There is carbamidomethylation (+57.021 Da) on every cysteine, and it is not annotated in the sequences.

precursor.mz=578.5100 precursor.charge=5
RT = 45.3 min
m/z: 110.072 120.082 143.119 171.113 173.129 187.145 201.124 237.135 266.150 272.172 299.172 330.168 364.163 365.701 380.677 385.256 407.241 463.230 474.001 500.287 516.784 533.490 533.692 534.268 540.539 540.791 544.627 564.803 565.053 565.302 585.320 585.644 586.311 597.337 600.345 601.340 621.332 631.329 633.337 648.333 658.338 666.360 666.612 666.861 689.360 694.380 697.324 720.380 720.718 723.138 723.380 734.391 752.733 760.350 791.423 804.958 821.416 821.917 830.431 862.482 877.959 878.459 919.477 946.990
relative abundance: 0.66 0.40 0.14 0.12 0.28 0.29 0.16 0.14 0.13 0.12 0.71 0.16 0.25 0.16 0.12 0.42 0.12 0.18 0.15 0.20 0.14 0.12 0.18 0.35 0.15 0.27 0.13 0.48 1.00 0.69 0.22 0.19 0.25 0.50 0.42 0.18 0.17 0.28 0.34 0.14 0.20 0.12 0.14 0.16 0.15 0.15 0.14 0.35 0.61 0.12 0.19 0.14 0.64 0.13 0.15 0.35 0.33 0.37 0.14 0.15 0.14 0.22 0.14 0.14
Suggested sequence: PEHVAVPPAVHITYHAHLQGHPDLPR
Certainty: firm, 99%
Modified residues: none; Monoisotopic mass: 2887.4994 Da; Explained intensity: 51%; Bonds covered: 17 of 25; Source protein: Alpha-sarcoglycan (SGCA, Q16586); Taxon: Homo sapiens; Measured neutral mass: 2887.514 Da
Annotation:
ion	m/z
y5++	299.17
H immonium	110.07
y20+++	752.73
y19+++ 13C	720.72
y5	597.34
y3	385.26
y14++ 13C	821.92
b5	534.27
y19+++	720.38
b6	633.34
y14++	821.42
y16+++	631.33
b3	364.16
y15++ 13C	878.46
y4	500.29
y15+++	585.64
b4	463.23
b7++	365.70
y12++	689.36
y7	791.42
y15++	877.96
y6	734.39
VA-CO internal	143.12
HV internal	237.14
y8	919.48
y9++	516.78
PPA internal	266.15
HVAV internal	407.24
y2	272.17
VA internal	171.11

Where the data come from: Biological source: Homo sapiens. The fragments were produced by HCD.